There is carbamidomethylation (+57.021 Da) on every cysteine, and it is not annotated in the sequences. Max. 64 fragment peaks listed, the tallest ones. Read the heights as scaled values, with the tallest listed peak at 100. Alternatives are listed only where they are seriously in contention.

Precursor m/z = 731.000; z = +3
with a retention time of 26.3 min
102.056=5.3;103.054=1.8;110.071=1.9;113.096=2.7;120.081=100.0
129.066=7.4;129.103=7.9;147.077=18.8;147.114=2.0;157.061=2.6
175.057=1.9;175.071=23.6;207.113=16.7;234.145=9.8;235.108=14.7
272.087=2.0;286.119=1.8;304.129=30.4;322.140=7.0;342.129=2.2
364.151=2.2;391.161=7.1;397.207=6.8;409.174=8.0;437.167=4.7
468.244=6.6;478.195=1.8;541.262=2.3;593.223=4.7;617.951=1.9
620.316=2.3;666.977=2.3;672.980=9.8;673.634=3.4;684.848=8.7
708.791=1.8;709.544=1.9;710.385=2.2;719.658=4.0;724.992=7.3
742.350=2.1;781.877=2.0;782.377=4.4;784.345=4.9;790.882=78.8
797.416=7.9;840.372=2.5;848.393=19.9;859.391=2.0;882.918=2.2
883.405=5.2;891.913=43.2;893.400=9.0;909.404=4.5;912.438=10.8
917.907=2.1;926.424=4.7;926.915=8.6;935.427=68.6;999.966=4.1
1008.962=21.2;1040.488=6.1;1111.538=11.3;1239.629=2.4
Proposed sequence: SSFSSDPDEKAQ(+0.98)DSKAYSKI, 90%
Modified residues: deamidation on Q12
Molecular formula: C93H143N23O38
Calculated mass: 2189.9964 Da
Protein's organism: Homo sapiens
Observed mass: 2189.978 Da
Stretches of unproven order: A11-I20
Annotated peaks: F immonium at 120.08; a2+ at 147.08; b2-H2O+ at 157.06; b2+ at 175.07; b3-H2O+ at 304.13; b3+ at 322.14; b4-H2O+ at 391.16; b4+ at 409.17; b5-H2O+ at 478.20; b6-H2O+ at 593.22; y11++ at 620.32; y18+++ at 672.98; y12++ at 684.85; prec-H2O+++ at 724.99; y13++ at 742.35; y14-H2O++ at 781.88; y14-NH3++ at 782.38; y14++ at 790.88; y15++ at 848.39; y16-H2O++ at 882.92; y16-NH3++ at 883.41; y16++ at 891.91; y17-H2O++ at 926.42; y17-NH3++ at 926.92; y17++ at 935.43; y18-H2O++ at 999.97; y18++ at 1008.96; y10+ at 1111.54; y11+ at 1239.63

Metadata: The origin of the sample is Homo sapiens. Experimental condition: strain: Jurkat; extract: K-GG peptide immunoprecipitation; method: SILAC triple labelling (light/medium/heavy), basic reversed-phase fractionation; fraction: basic reversed-phase fraction 6. These are HCD spectra.